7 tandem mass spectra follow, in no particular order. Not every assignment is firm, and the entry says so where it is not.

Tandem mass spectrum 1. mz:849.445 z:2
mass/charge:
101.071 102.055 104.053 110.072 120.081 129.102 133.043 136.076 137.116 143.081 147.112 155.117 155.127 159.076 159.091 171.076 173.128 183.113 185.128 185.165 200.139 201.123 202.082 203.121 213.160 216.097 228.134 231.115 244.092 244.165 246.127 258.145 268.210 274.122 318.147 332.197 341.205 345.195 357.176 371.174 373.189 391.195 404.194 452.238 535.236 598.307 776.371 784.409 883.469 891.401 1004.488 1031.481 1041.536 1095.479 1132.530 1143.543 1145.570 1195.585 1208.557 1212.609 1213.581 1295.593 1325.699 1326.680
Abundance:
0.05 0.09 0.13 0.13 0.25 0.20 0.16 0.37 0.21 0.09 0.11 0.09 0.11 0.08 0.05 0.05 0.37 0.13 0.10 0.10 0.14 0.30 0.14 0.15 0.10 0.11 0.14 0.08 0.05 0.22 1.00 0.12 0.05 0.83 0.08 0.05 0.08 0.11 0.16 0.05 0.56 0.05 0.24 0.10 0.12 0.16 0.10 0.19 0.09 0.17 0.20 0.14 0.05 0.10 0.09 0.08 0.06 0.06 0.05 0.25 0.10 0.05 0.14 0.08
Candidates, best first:
* C(+57.02)LVLGNSAVSVEQWK(+8.01)	99%
Modified residues: carbamidomethylation on C1 and a heavy SILAC label on K15 | Formula: C68[13C]6H120N18[15N]2O23S | Species: Homo sapiens | Measured neutral mass: 1696.875 Da | Stretches of unproven order: C1-L2, G5-N6, S7-A8, S10-V11, E12-Q13
Peak annotations:
101.071,imm. Q
102.055,imm. E
133.043,a1
137.116,y1-H2O
155.127,y1
159.091,imm. W
246.127,a2
258.145,int SAV
274.122,b2
341.205,y2
345.195,a3
357.176,int VEQ
373.189,b3
452.238,y3-NH3
598.307,y4
784.409,y6
883.469,y7
1041.536,y9
1195.585,y11-NH3
1212.609,y11
1325.699,y12

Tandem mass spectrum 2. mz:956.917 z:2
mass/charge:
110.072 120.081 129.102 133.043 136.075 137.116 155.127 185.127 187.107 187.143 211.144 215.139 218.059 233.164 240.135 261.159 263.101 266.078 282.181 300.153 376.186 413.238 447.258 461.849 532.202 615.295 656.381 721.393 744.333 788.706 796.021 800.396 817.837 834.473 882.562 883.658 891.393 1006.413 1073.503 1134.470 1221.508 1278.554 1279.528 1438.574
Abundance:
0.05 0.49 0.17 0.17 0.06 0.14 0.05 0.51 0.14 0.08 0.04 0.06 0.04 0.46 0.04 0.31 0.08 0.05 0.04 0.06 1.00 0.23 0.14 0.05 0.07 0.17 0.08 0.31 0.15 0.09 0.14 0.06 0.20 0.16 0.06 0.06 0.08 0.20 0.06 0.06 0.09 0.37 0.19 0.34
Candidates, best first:
* LFDVC(+57.02)GSQDFESDLDR(+10.01)	99%
Modified residues: carbamidomethylation on C5 and a heavy SILAC label on R16 | Formula: C74[13C]6H119N17[15N]4O31S | Species: Homo sapiens | Measured neutral mass: 1911.819 Da | Stretches of unproven order: L1-F2, S7-F10, S12-D13
Peak annotations:
120.081,imm. F
133.043,imm. C(cam)
185.127,y1
218.059,int C(+57.02)G
233.164,a2
261.159,b2
263.101,int FD
300.153,y2
376.186,b3
413.238,y3
615.295,y5
744.333,y6
817.837,y14-H2O 2+
1221.508,y10
1278.554,y11
1438.574,y12

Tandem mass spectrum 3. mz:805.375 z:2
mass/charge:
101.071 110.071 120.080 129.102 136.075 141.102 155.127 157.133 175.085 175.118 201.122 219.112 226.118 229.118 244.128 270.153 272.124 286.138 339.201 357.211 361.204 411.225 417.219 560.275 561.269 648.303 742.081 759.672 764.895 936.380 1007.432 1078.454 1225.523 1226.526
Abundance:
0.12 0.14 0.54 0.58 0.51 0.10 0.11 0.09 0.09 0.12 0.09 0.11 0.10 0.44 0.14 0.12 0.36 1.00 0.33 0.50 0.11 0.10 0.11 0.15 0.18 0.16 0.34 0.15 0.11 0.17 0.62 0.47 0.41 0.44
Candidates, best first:
* IDGVFAAC(+57.02)QSGSFDK(+8.01)	99%
Modified residues: carbamidomethylation on C8 and a heavy SILAC label on K15 | Formula: C63[13C]6H104N16[15N]2O24S | Species: Homo sapiens | Measured neutral mass: 1608.735 Da | Stretches of unproven order: I1-D2, C8-Q9, G11-S12
Peak annotations:
101.071,imm. Q
120.080,imm. F
155.127,y1
201.122,a2
219.112,int FA
229.118,b2
270.153,y2
272.124,int DGV
286.138,b3
417.219,y3
561.269,y5
648.303,y6
936.380,y8
1007.432,y9
1078.454,y10
1225.523,y11
1226.526,y11 iso1

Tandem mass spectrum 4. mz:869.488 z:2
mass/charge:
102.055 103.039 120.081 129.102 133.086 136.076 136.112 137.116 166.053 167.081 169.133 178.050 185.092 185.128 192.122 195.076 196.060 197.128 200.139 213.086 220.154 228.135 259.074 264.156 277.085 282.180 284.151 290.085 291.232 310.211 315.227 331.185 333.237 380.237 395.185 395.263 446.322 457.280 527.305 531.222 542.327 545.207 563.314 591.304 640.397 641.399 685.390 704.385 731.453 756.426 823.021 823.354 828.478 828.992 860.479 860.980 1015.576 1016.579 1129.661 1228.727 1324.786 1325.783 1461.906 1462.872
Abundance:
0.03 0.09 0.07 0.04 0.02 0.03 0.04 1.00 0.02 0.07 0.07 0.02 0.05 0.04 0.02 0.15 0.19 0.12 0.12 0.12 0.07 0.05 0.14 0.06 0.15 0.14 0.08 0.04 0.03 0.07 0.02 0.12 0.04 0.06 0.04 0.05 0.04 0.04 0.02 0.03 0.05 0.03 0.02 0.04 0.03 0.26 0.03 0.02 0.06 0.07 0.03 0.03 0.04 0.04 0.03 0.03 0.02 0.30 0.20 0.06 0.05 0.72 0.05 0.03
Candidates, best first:
* EM(+15.99)K(+8.01)PVIFLDVFLPR(+10.01)	99%
Modified residues: oxidation on M2, a heavy SILAC label on K3 and a heavy SILAC label on R14 | Formula: C70[13C]12H130N12[15N]6O20S | Species: Homo sapiens | Measured neutral mass: 1736.961 Da | Stretches of unproven order: E1-M2, F7-L8
Peak annotations:
102.055,a1
120.081,imm. F
169.133,int PV-CO
185.128,y1
197.128,int PV
213.086,b2-CH4SO
259.074,b2-H2O
277.085,b2
282.180,y2
284.151,int M(+15.99)K(+8.01)
310.211,int PVI
333.237,int K(+8.01)PV
395.185,b3-H2O
395.263,y3
446.322,int K(+8.01)PVI
457.280,int PVIF
542.327,y4
591.304,b5-H2O
641.399,y5
685.390,int PVIFLD
704.385,b6-H2O
731.453,y12 2+
756.426,y6
860.479,prec-H2O 2+
860.980,prec-NH3 2+
1016.579,y8
1129.661,y9
1228.727,y10
1325.783,y11

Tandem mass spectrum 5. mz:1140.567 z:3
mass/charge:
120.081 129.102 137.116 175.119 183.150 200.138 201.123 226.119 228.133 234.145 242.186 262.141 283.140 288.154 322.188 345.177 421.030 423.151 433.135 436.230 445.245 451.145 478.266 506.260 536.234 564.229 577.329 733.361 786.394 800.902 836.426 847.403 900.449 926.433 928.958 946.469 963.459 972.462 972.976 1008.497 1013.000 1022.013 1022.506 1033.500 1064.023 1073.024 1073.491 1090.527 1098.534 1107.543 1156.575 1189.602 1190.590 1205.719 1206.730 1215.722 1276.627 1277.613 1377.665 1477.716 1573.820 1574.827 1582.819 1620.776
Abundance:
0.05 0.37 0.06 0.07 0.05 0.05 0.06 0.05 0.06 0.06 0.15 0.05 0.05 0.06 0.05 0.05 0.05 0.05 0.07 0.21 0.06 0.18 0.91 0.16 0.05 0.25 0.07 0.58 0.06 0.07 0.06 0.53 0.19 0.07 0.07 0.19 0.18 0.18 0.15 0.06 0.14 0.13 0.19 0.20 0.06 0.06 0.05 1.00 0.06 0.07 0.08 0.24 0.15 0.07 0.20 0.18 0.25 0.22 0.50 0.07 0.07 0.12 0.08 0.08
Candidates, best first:
* LKTEQGGAHFSVSSLAE(+57.02)GSVTSVGSVNPAENFR	55%
* LKTEQGGAH(+57.02)FSVSSLAEGSVTSVGSVNPAENFR	10%
* LKTE(+57.02)QGGAHFSVSSLAEGSVTSVGSVNPAENFR	5%
Measured neutral mass: 3418.679 Da
Peak annotations, assuming the first:
120.081,imm. F
175.119,y1
201.123,int SL
242.186,b2
283.140,y4 2+
288.154,int SSL
322.188,y2
345.177,int GSVT
436.230,y3
733.361,y6
847.403,y7
900.449,b17 2+
928.958,b18 2+
946.469,y8
963.459,b19-H2O 2+
972.462,b19 2+
1013.000,b20-H2O 2+
1022.013,b20 2+
1022.506,b20 2+ iso1
1033.500,y9
1064.023,b21-NH3 2+
1073.491,y10-NH3
1090.527,y10
1107.543,b22-NH3 2+
1156.575,b11
1189.602,y11
1276.627,y12
1377.665,y13
1620.776,y16

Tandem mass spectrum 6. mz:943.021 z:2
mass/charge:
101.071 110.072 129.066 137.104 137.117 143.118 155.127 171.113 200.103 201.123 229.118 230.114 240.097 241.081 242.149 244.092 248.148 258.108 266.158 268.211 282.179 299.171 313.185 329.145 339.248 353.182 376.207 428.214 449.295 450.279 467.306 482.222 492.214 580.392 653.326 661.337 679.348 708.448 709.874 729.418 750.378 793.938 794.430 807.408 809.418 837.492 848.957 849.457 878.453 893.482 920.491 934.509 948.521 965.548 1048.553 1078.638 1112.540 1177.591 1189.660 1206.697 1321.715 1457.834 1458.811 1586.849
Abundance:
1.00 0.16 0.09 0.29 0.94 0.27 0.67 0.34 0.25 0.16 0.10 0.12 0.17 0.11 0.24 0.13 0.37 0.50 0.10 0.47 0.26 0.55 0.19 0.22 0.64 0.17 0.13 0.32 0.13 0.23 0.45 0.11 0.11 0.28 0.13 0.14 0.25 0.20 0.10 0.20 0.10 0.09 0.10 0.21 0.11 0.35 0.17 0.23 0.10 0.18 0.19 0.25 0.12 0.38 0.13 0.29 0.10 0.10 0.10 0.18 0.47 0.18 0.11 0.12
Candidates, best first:
* VAQEK(+8.01)DQLQEQLQALK(+8.01)	99%
Modified residues: a heavy SILAC label on K5 and a heavy SILAC label on K16 | Formula: C68[13C]12H137N19[15N]4O28 | Species: Homo sapiens | Measured neutral mass: 1884.027 Da | Stretches of unproven order: none
Peak annotations:
101.071,imm. Q
137.117,y1-H2O
143.118,a2
155.127,y1
171.113,b2
200.103,int AQ
230.114,int QE-CO
240.097,int QE-H2O
242.149,int QL
244.092,int DQ
248.148,int EK(+8.01)-H2O
258.108,int QE
266.158,int EK(+8.01)
268.211,y2
299.171,b3
313.185,int LQA
329.145,int AQE
339.248,y3
428.214,b4
449.295,y4-H2O
450.279,y4-NH3
467.306,y4
580.392,y5
653.326,b11 2+
661.337,b6-H2O
679.348,b6
708.448,y6
709.874,b12 2+
729.418,y12 2+
793.938,y13 2+
807.408,b7
809.418,b14 2+
837.492,y7
848.957,y14-H2O 2+
849.457,y14-NH3 2+
893.482,y15 2+
920.491,b8
934.509,prec-NH3 2+
948.521,y8-NH3
965.548,y8
1048.553,b9
1078.638,y9
1177.591,b10
1189.660,y10-NH3
1206.697,y10
1321.715,y11
1457.834,y12

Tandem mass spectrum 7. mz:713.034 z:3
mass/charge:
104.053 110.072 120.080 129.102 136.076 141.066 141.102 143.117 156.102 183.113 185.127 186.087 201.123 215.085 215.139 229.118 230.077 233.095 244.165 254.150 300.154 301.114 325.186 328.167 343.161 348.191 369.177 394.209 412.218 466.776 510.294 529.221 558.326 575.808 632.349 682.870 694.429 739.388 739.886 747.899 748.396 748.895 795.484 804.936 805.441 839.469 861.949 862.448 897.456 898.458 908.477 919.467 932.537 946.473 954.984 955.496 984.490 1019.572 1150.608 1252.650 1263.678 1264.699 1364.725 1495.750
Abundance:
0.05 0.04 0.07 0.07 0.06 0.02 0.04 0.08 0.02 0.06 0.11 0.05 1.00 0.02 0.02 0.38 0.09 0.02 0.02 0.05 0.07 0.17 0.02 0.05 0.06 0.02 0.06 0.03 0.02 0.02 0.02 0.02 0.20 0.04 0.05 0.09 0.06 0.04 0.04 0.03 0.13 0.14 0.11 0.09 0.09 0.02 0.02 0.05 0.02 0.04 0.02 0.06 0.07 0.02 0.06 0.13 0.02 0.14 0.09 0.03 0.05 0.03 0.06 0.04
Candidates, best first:
* DLANDIMTLMSHTK(+8.01)PYIR(+10.01)	99%
Modified residues: a heavy SILAC label on K14 and a heavy SILAC label on R18 | Formula: C80[13C]12H151N19[15N]6O28S2 | Species: Homo sapiens | Measured neutral mass: 2136.080 Da | Stretches of unproven order: D1-L2, P15-I17
Peak annotations:
104.053,imm. M
110.072,imm. H
136.076,imm. Y
185.127,y1
186.087,int AN
201.123,a2
215.085,int MT-H2O
215.139,int TL
229.118,b2
230.077,int ND
233.095,int MT
300.154,b3
301.114,int AND
343.161,int NDI
466.776,y7 2+
510.294,y8 2+
529.221,b5
558.326,y4
575.808,y9 2+
632.349,y10 2+
682.870,y11 2+
694.429,y5
739.388,y12-H2O 2+
739.886,y12-NH3 2+
748.396,y12 2+
748.895,y12 2+ iso1
795.484,y6
804.936,y13 2+
805.441,y13 2+ iso1
862.448,y14 2+
919.467,y15 2+
932.537,y7
946.473,y16-NH3 2+
954.984,y16 2+
1019.572,y8
1150.608,y9
1263.678,y10
1364.725,y11
1495.750,y12

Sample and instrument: The analysed material came from Homo sapiens. SILAC-labelled 293T nuclear extract; pull-down with biotinylated H2A or H2AK119ub1 mononucleosomes on streptavidin beads; light and heavy eluates combined, in-gel digested; nano-LC-MS/MS on Easy nLC 1000 with Q Exactive. The proteins had been digested by trypsin. Instrument = Q Exactive; fragmentation = HCD.